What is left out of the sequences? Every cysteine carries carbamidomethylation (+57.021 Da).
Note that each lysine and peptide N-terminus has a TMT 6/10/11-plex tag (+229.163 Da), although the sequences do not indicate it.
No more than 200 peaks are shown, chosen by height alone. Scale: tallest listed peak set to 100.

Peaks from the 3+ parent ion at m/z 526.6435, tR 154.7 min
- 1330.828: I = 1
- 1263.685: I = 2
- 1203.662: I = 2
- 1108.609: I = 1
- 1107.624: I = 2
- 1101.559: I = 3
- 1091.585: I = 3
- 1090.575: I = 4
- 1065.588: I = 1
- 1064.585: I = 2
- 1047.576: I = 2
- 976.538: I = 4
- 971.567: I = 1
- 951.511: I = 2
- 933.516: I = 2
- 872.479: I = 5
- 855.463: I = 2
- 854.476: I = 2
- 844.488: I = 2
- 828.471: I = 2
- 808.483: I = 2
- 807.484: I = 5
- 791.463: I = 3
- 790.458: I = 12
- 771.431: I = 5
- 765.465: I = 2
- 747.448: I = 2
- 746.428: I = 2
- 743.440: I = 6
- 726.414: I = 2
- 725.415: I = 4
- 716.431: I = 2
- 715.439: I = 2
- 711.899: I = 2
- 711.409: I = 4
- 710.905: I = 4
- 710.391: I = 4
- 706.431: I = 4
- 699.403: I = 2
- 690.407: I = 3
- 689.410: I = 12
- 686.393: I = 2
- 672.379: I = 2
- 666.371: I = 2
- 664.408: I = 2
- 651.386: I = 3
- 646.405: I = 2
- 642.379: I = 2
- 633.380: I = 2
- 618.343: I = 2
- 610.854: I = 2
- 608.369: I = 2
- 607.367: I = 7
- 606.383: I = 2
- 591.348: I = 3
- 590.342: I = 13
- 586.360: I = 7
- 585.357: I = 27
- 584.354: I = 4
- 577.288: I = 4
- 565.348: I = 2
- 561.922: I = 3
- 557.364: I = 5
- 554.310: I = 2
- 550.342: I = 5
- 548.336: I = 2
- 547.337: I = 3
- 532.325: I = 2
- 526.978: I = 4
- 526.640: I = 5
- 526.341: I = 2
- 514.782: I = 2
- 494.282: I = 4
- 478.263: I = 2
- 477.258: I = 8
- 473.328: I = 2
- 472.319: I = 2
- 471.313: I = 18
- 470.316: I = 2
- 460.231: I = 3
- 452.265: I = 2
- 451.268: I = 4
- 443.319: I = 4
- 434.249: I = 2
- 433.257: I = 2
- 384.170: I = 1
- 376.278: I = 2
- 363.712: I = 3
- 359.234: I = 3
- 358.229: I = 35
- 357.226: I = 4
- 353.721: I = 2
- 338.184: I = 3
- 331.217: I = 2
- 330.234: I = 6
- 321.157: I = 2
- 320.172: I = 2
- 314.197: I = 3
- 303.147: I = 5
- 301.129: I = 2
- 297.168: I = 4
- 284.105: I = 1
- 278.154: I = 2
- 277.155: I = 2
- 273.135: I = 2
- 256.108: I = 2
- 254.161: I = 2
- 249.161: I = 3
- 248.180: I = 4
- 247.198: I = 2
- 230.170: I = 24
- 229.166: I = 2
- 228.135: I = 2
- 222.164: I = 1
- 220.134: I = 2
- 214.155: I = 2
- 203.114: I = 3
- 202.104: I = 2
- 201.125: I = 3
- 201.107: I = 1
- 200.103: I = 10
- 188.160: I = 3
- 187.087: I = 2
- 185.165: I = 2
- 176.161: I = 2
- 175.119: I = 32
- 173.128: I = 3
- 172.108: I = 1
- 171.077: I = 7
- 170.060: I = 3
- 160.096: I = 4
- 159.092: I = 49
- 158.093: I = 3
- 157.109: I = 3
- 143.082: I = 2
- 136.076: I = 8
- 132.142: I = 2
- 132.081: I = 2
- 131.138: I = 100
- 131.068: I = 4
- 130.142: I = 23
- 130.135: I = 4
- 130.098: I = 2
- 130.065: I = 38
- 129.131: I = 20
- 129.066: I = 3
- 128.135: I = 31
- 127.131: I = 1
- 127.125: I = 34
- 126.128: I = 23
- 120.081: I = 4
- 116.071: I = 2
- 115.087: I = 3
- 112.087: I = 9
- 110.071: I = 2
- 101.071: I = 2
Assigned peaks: 175.12 -> y1+ +R | 331.22 -> y2+ +R | 494.28 -> y3+ +Y | 607.37 -> y4+ +L | 706.43 -> y5+ +V | 353.72 -> y5++ | 807.48 -> y6+ +T | 1107.62 -> y8+ +NW | 554.31 -> y8++ | 610.85 -> y9++ +I | 358.23 -> b1+ +Q | 471.31 -> b2+ +I | 585.36 -> b3+ +N | 771.43 -> b4+ +W | 872.48 -> b5+ +T | 971.57 -> b6+ +V | 157.11 -> y1-H2O+ | 158.09 -> y1-NH3+ | 314.20 -> y2-NH3+ | 477.26 -> y3-NH3+ | 590.34 -> y4-NH3+ | 689.41 -> y5-NH3+ | 790.46 -> y6-NH3+ | 976.54 -> y7-NH3+ | 1090.58 -> y8-NH3+ | 1203.66 -> y9-NH3+ | 854.48 -> b5-H2O+ | 855.46 -> b5-NH3+ | 330.23 -> a1+ | 443.32 -> a2+ | 557.36 -> a3+ | 743.44 -> a4+ | 844.49 -> a5+ | 526.64 -> p+++ | 173.13 -> int. TV-CO | 201.13 -> int. TV | 228.14 -> int. IN | 249.16 -> int. LY-CO | 273.14 -> int. NW-CO | 277.16 -> int. LY | 301.13 -> int. NW | 320.17 -> int. YR | 433.26 -> int. LYR | 532.33 -> int. VLYR | 101.07 -> Imm-Q | 112.09 -> Imm-R-NH3 | 136.08 -> Imm-Y | 159.09 -> Imm-W | 230.17 -> cleaved tag | 126.13 -> reporter | 127.13 -> reporter | 127.13 -> reporter | 128.14 -> reporter | 129.13 -> reporter | 130.14 -> reporter | 130.14 -> reporter | 131.14 -> reporter | 132.14 -> reporter M+1 | 160.10 -> Imm-W M+1 | 359.23 -> b1+ M+1 | 472.32 -> b2+ M+1 | 478.26 -> y3-NH3+ M+1 | 526.98 -> p+++ M+1 | 586.36 -> b3+ M+1 | 591.35 -> y4-NH3+ M+1 | 608.37 -> y4+ M+1 | 791.46 -> y6-NH3+ M+1 | 808.48 -> y6+ M+1 | 1091.59 -> y8-NH3+ M+1
Peptide: QINWTVLYRR [0.99]
Formula: C70[13C]4H117N20[15N]O17
Monoisotopic mass: 1576.9041 Da
Precursor mass error: +2.9 ppm
Explained intensity: 71%
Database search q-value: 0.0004
Protein: Large ribosomal subunit protein eL24 (Rpl24, Q8BP67)
Protein positions: 48-57
Residues whose order the peaks leave open: none

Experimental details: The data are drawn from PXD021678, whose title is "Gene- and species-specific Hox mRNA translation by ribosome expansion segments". Source species: Mus musculus. Experimental condition: strain: C3H/10T1/2; material: cell lysate; extract: 4xS1m aptamer RNA pulldown, RNase A eluate. Proteolytic enzyme: trypsin. Fragmentation by HCD; spectra measured on LTQ Orbitrap Elite.